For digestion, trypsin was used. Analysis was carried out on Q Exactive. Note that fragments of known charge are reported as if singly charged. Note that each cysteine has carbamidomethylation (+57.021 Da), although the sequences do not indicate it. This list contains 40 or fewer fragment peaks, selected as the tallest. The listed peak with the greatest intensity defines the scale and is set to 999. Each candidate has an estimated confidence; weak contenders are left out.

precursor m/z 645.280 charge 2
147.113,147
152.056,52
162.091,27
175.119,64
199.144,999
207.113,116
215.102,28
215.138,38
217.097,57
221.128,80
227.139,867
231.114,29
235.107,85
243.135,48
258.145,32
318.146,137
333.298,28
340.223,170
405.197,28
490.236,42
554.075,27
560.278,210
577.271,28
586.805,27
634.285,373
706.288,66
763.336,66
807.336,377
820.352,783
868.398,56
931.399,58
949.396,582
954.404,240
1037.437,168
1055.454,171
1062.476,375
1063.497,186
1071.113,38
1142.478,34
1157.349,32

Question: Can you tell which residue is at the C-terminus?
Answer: Lysine, i.e. K.

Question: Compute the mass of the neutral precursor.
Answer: 1288.545 Da, from (m/z − 1.00728) × 2.

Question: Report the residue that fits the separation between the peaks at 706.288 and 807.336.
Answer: The distance between the peaks is 101.048, which fits the residue mass of threonine (T), 101.048.

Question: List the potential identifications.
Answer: FSTFTADDEEK [0.99]

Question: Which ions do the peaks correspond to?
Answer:
mz,ion
147.11,y1
207.11,a2
217.10,b2-H2O
235.11,b2
258.15,y2-H2O
318.15,b3-H2O
405.20,y3
706.29,y6
807.34,y7
954.40,y8
1037.44,y9-H2O
1055.45,y9
1142.48,y10